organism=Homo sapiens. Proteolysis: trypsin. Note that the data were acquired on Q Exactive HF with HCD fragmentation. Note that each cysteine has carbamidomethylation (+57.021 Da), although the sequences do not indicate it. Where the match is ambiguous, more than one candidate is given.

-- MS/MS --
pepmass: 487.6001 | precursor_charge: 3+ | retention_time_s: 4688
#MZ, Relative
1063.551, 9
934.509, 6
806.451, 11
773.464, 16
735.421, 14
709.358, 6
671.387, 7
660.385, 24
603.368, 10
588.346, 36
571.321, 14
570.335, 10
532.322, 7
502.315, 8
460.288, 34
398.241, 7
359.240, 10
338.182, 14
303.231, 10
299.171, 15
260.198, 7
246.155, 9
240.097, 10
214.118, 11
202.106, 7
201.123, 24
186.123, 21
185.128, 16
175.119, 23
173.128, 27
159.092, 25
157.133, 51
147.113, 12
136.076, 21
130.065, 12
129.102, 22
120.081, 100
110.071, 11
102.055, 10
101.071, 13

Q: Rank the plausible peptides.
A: AINVEQAFQTIAR (prob. 0.99)

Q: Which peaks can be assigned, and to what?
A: 175.12 [y1], 246.16 [y2], 359.24 [y3], 460.29 [y4], 588.35 [y5], 735.42 [y6], 806.45 [y7], 934.51 [y8], 1063.55 [y9], 185.13 [b2], 299.17 [b3], 398.24 [b4], 570.34 [y5-H2O], 571.32 [y5-NH3], 157.13 [a2], 186.12 [internal NV-CO], 214.12 [internal NV], 101.07 [Q immonium], 102.06 [E immonium], 120.08 [F immonium]

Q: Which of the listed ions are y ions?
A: y1, y2, y3, y4, y5, y6, y7, y8 and y9.

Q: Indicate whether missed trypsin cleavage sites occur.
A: It has none.

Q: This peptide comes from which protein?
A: Ras-related protein Rab-7a (RAB7A, P51149), residues 159 to 171.

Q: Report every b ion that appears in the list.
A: b2, b3 and b4.